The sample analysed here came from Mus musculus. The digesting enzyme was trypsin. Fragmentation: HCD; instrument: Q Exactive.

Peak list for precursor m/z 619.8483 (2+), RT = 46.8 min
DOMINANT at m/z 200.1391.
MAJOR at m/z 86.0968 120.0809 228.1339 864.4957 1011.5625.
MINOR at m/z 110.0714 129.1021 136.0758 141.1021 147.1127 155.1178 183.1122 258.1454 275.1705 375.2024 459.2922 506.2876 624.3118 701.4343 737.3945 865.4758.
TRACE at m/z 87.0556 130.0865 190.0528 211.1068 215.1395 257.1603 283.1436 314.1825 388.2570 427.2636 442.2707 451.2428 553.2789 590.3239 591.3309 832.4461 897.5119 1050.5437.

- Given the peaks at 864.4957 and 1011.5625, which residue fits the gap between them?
  The spacing of 147.0668 matches phenylalanine (F), whose residue mass is 147.0684.

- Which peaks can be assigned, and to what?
  * 147.1127 = y1 +K
* 275.1705 = y2 +Q
* 388.2570 = y3 +I
* 459.2922 = y4 +A
* 701.4343 = y5 +K(gg)
* 864.4957 = y6 +Y
* 1011.5625 = y7 +F
* 506.2876 = y7^2+
* 228.1339 = b2 +NI
* 375.2024 = b3 +F
* 129.1021 = y1-H2O
* 130.0865 = y1-NH3
* 257.1603 = y2-H2O
* 258.1454 = y2-NH3
* 442.2707 = y4-NH3
* 211.1068 = b2-NH3
* 87.0556 = a1
* 200.1391 = a2
* 314.1825 = K(gg)A internal
* 427.2636 = K(gg)AI internal
* 553.2789 = FYK(gg) internal
* 624.3118 = FYK(gg)A internal
* 86.0968 = imm. L/I
* 120.0809 = imm. F
* 136.0758 = imm. Y

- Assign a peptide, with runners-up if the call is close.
  * NIFYK(gg)AIQK: 0.99

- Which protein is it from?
  Lanosterol 14-alpha demethylase (Cyp51a1, Q8K0C4), residues 262 to 270.

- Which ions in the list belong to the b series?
  b2 and b3.

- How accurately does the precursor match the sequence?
  m/z calculated: 619.8482. Resulting error: +0.1 ppm.